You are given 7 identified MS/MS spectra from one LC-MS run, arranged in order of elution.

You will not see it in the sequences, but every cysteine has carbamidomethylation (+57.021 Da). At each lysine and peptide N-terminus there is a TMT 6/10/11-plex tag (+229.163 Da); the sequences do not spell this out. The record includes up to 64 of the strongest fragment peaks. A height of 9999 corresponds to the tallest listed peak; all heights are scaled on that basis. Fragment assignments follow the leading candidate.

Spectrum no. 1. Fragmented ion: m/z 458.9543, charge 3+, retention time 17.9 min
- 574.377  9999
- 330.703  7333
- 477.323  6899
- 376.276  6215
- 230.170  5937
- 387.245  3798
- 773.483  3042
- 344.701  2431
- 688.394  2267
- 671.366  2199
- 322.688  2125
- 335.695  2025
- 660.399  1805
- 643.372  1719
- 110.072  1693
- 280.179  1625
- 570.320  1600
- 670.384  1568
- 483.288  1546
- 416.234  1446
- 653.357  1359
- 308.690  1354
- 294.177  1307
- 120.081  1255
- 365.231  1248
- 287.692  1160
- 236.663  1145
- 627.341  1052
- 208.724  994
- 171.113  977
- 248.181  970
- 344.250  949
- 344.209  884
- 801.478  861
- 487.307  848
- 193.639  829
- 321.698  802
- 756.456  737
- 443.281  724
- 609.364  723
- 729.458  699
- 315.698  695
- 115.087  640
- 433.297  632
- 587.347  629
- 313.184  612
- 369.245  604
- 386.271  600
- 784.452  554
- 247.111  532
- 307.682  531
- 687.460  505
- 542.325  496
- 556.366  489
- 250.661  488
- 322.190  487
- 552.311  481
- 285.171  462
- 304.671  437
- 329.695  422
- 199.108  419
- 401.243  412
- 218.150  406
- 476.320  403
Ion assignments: 171.113: internal-PT-CO, 193.639: b1++, 199.108: internal-PT, 230.170: intact tag, 250.661: b2++, 285.171: b3-H2O++, 287.692: y3++, 294.177: b3++, 335.695: b4-H2O++, 344.701: b4++, 376.276: y1, 386.271: b1, 401.243: b5++, 477.323: y2, 483.288: b2-NH3, 556.366: y3-H2O, 570.320: b3-NH3, 574.377: y3, 587.347: b3, 660.399: a4, 670.384: b4-H2O, 671.366: b4-NH3, 687.460: y4, 688.394: b4, 773.483: a5, 784.452: b5-NH3, 801.478: b5
Possible identities:
  RNSTIPTK (near certain)
Molecular formula: C54[13C]8H109N15[15N]2O17; Residues whose order the peaks leave open: none

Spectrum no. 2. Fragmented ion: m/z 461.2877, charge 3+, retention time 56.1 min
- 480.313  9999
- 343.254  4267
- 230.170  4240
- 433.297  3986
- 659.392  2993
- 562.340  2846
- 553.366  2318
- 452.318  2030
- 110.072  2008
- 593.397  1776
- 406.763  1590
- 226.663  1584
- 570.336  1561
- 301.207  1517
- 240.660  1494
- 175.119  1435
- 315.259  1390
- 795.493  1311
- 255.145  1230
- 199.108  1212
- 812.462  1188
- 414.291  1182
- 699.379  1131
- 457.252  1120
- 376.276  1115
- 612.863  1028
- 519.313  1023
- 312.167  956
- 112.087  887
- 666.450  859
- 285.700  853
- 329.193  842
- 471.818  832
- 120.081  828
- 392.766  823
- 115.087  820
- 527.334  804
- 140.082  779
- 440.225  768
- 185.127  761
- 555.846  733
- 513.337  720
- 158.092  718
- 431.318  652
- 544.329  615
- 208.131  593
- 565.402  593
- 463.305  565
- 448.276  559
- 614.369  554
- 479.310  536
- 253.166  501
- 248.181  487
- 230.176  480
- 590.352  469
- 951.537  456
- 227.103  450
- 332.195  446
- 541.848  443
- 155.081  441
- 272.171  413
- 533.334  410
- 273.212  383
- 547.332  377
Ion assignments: 112.087: immonium R-NH3, 158.092: y1-NH3, 175.119: y1, 230.170: intact tag, 255.145: y2-NH3, 272.171: y2, 273.212: a1, 285.700: b3++, 301.207: b1, 312.167: y3-NH3, 329.193: y3, 406.763: b5++, 414.291: b2, 440.225: y4-NH3, 457.252: y4, 463.305: b6++, 527.334: b7++, 547.332: b8-NH3++, 553.366: b3-NH3, 555.846: b8++, 570.336: y5, 666.450: b4-NH3, 699.379: y6, 795.493: b5-NH3, 812.462: y7, 951.537: y8-NH3
Possible identities:
  AIRLELQGPR (near certain)
Molecular formula: C58[13C]4H109N18[15N]O16; Protein's organism: Homo sapiens; Residues whose order the peaks leave open: none

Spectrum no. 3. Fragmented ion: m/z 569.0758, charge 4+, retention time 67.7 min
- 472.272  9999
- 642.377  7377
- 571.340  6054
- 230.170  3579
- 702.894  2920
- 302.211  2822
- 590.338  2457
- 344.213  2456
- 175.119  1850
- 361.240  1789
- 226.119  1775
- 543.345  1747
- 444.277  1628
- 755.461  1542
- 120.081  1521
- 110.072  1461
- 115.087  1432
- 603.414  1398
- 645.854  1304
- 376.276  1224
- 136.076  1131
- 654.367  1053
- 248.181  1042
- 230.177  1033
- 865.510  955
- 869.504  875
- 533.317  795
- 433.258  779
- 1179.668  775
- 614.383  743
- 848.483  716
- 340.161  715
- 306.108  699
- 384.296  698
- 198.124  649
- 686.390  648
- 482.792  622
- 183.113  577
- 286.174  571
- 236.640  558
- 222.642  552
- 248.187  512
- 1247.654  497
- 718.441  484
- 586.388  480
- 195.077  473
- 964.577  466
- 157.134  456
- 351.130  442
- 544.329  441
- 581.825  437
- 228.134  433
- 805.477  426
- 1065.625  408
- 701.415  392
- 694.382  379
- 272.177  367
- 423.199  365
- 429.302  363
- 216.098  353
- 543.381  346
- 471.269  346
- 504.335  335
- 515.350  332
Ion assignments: 120.081: immonium F, 175.119: y1, 198.124: internal-PQ-CO, 216.098: internal-NT, 226.119: internal-PQ, 228.134: internal-QV, 230.170: intact tag, 302.211: y3++, 340.161: internal-NPQ, 344.213: b1, 429.302: internal-AK, 433.258: y5++, 444.277: a2, 472.272: b2, 482.792: y6++, 515.350: y2-NH3, 533.317: y7++, 543.345: a3, 544.329: internal-DAK, 571.340: b3, 581.825: y8-NH3++, 586.388: y3-NH3, 590.338: y8++, 603.414: y3, 614.383: a4, 642.377: b4, 645.854: y9-NH3++, 654.367: y9++, 694.382: y10-NH3++, 701.415: y4-NH3, 702.894: y10++, 718.441: y4, 755.461: b5, 848.483: y5-NH3, 865.510: y5, 869.504: b6, 964.577: y6, 1065.625: y7, 1179.668: y8
Possible identities:
  NQVALNPQNTVFDAKR (near certain)
Molecular formula: C94[13C]8H167N27[15N]2O29; Protein's organism: Homo sapiens; Residues whose order the peaks leave open: A14-K15

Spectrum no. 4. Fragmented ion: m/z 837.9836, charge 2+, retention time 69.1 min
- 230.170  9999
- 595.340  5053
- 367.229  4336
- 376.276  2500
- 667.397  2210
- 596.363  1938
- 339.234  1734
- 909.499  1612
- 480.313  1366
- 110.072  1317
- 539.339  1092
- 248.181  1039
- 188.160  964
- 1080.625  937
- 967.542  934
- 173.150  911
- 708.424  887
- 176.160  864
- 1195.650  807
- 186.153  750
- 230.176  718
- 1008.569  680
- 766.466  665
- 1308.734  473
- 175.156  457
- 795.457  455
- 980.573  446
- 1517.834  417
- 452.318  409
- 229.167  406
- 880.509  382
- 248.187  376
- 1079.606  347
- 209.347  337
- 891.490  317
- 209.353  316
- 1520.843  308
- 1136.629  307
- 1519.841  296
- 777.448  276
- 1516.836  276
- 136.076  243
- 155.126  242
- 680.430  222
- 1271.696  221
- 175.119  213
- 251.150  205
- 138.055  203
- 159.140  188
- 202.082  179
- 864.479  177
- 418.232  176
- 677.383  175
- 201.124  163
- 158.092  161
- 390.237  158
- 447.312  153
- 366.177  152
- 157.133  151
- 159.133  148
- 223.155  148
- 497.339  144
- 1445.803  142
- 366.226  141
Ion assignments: 110.072: immonium H, 136.076: immonium Y, 201.124: internal-LS, 202.082: internal-SN, 230.170: intact tag, 339.234: a1, 367.229: b1, 376.276: y1, 452.318: a2, 480.313: b2, 539.339: y2, 595.340: b3, 596.363: y3, 667.397: y4, 680.430: a4, 708.424: b4, 766.466: y5, 777.448: b5-H2O, 795.457: b5, 880.509: y6, 891.490: b6-H2O, 909.499: b6, 967.542: y7, 980.573: a7, 1008.569: b7, 1079.606: b8, 1080.625: y8, 1136.629: b9, 1195.650: y9, 1308.734: y10
Possible identities:
  HLDLSNVAGYK (near certain)
Molecular formula: C70[13C]8H125N17[15N]2O21; Protein's organism: Homo sapiens; Residues whose order the peaks leave open: none

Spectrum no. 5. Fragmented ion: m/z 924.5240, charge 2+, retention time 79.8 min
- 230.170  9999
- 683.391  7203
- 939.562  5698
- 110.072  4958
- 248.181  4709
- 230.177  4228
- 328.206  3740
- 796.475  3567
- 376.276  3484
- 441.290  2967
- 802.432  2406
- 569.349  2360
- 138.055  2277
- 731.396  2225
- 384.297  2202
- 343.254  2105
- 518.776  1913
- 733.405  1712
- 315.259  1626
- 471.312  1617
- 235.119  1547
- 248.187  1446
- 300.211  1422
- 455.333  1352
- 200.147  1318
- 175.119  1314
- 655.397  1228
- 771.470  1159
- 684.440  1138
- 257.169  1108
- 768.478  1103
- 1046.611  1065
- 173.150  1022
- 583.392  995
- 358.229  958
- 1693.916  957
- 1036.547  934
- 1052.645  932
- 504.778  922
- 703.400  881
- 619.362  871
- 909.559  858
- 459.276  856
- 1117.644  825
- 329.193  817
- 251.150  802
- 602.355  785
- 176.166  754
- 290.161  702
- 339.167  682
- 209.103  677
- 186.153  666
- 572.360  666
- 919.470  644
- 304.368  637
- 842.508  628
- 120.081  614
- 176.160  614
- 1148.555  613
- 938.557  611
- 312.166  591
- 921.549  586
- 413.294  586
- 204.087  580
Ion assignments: 110.072: immonium H, 175.119: y1, 230.170: intact tag, 312.166: y3-NH3, 315.259: a1, 329.193: y3, 343.254: b1, 471.312: b2, 518.776: b7++, 602.355: b3, 703.400: a4, 731.396: b4, 802.432: b5, 1036.547: b7, 1046.611: y10, 1117.644: y11
Possible identities:
  LQMEAPHIIVGTPGR (near certain)
Molecular formula: C79[13C]4H139N22[15N]O22S; Protein's organism: Homo sapiens; Residues whose order the peaks leave open: P6-H7, I8-T12, P13-G14
Likely co-fragmented peptide: QTIGNSCGTIGLIHAVANNQDK (3+, m/z 923.83): 376.276: y1, 459.276: b2, 572.360: b3, 619.362: y3, 733.405: y4, 1148.555: b9

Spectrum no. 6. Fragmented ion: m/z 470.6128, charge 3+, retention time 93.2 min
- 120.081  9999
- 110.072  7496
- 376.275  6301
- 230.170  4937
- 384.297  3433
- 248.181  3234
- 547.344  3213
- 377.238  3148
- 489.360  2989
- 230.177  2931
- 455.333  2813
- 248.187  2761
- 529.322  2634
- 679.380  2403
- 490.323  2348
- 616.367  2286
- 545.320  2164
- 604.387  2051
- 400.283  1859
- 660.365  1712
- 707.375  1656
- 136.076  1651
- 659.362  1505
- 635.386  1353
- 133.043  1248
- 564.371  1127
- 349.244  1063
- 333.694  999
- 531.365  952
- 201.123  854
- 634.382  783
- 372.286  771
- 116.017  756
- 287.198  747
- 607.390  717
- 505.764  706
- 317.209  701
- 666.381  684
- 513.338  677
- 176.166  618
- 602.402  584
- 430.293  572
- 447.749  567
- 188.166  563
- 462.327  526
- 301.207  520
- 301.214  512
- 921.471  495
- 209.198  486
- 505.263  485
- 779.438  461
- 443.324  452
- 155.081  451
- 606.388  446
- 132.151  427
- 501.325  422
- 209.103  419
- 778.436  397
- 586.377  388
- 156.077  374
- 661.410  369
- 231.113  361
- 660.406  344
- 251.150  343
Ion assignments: 120.081: immonium F, 133.043: immonium C(cam), 230.170: intact tag, 349.244: a1, 376.275: y1, 377.238: b1, 462.327: a2, 489.360: y2, 490.323: b2, 547.344: b3, 586.377: y3-H2O, 604.387: y3, 679.380: a4, 707.375: b4, 921.471: b6
Possible identities:
  FLGCVDIK (near certain)
Molecular formula: C59[13C]8H110N12[15N]2O16S; Protein's organism: Homo sapiens; Residues whose order the peaks leave open: none

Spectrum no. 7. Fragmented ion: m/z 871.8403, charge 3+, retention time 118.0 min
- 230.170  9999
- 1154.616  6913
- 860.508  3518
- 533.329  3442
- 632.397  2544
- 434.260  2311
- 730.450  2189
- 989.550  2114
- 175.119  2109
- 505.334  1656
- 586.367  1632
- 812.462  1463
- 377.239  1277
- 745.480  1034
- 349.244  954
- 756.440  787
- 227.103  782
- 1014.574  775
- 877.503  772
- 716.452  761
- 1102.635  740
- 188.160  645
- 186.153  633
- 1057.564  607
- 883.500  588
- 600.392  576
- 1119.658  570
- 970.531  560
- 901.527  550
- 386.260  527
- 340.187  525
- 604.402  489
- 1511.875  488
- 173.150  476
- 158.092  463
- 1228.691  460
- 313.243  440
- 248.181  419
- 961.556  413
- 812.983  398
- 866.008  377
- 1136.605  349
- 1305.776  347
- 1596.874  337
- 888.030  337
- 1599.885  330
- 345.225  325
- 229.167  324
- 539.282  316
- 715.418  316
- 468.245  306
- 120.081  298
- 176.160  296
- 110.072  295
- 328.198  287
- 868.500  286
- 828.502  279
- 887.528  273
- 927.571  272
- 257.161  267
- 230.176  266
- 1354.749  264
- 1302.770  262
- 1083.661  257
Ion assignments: 120.081: immonium F, 158.092: y1-NH3, 175.119: y1, 227.103: internal-PE, 230.170: intact tag, 257.161: y2-NH3, 328.198: y3-NH3, 340.187: internal-PEL, 345.225: y3, 349.244: a1, 377.239: b1, 434.260: b2, 468.245: internal-PELQ, 505.334: a3, 533.329: b3, 539.282: internal-PELQA, 586.367: y5, 600.392: internal-EIK, 604.402: a4, 632.397: b4, 715.418: internal-DEIK, 730.450: b9++, 745.480: b5, 756.440: y12++, 812.462: y7, 812.983: y13++, 860.508: b6, 866.008: b12++, 868.500: y14-H2O++, 877.503: y14++, 883.500: y8, 901.527: b13++, 961.556: a7, 970.531: y9, 989.550: b7, 1014.574: b15++, 1057.564: y10, 1102.635: b8, 1136.605: y11-H2O, 1154.616: y11, 1511.875: y12
Possible identities:
  FGVVLDEIKPSSAPELQAVR (near certain)
Molecular formula: C113[13C]8H199N27[15N]2O34; Protein's organism: Homo sapiens; Residues whose order the peaks leave open: P14-E15, L16-Q17, A18-V19

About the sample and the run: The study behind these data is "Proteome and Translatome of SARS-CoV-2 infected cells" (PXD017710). Sample: Homo sapiens. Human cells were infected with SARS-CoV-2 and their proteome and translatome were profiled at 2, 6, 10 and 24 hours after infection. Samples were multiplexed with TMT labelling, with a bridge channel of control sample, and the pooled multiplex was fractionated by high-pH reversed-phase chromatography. Sample conditions: run type: fraction series; material: cells; fraction: 6. Digestion enzyme: trypsin. Acquisition details: instrument Q Exactive HF, fragmentation HCD.